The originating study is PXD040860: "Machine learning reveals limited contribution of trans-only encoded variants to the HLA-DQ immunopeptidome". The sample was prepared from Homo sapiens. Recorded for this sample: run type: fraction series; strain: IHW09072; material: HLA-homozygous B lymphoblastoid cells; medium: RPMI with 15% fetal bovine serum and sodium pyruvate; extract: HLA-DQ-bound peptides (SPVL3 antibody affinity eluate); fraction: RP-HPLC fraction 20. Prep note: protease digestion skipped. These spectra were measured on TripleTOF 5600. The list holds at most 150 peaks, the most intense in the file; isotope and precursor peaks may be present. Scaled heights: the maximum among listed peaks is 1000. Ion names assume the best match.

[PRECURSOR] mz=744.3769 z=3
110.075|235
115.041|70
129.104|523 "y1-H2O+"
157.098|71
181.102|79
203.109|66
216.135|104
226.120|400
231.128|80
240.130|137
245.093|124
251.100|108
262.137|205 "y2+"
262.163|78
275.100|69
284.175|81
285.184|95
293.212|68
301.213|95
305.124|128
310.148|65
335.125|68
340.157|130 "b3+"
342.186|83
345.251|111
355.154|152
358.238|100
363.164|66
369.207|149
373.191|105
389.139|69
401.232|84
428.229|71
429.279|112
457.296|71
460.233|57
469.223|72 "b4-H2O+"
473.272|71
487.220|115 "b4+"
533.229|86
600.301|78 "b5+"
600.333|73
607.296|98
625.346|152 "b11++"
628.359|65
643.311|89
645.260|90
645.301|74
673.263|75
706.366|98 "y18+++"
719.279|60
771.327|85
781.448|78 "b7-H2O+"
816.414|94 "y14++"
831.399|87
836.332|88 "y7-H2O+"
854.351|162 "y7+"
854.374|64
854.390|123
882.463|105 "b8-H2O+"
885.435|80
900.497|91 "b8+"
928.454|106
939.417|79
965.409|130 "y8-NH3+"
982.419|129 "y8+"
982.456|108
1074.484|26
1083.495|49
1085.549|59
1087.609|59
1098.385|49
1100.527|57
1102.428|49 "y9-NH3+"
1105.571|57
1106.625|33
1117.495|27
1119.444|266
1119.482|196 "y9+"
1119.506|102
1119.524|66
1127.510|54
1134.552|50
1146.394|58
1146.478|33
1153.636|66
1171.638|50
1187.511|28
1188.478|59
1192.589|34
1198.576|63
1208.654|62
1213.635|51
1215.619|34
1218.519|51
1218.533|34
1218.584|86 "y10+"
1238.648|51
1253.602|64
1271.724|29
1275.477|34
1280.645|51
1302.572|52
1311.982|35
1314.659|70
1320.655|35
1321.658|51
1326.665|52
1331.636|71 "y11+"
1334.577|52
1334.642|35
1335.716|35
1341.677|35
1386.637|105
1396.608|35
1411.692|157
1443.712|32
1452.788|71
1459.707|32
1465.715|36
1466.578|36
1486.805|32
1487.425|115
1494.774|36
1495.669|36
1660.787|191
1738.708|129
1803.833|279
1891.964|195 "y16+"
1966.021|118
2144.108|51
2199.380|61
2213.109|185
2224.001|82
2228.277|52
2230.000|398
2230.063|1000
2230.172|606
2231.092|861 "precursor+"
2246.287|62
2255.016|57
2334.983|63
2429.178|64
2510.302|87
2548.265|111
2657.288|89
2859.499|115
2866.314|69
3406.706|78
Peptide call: NPQFIKATIVHQDQAYDDK (prob. 99%)
Modifications: none; Calculated monoisotopic mass: 2230.1018 Da; Precursor mass error: +3.1 ppm; Intensity explained: 24%; Protein: Semaphorin-7A (SEMA7A, O75326); Position in protein: 221-239; Precursor neutral mass: 2230.109 Da